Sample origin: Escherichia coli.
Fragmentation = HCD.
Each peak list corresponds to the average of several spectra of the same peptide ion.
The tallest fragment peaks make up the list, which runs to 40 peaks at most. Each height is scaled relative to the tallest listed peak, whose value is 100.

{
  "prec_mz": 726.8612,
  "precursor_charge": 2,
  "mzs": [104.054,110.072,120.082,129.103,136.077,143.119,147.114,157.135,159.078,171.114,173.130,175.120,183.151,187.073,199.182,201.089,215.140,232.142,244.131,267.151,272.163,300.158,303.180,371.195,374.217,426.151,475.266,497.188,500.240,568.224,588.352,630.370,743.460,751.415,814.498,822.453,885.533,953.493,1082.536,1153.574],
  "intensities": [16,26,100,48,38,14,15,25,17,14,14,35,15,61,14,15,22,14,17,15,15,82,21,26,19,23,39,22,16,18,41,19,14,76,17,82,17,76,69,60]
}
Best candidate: DALAEMAYITAAGR, 0.99
Modifications: none
Molecular formula: C62H101N17O21S
Theoretical neutral mass: 1451.7079 Da
Share of listed intensity explained: 66%
Marked peaks: M immonium (104.05); Y immonium (136.08); a2+ (159.08); y1+ (175.12); b2+ (187.07); int(AE) (201.09); int(IT) (215.14); y2+ (232.14); int(TAA) (244.13); a3+ (272.16); b3+ (300.16); y3+ (303.18); b4+ (371.20); y4+ (374.22); y5+ (475.27); b5+ (500.24); y6+ (588.35); y7+ (751.42); y8+ (822.45); y9+ (953.49); y10+ (1082.54); y11+ (1153.57)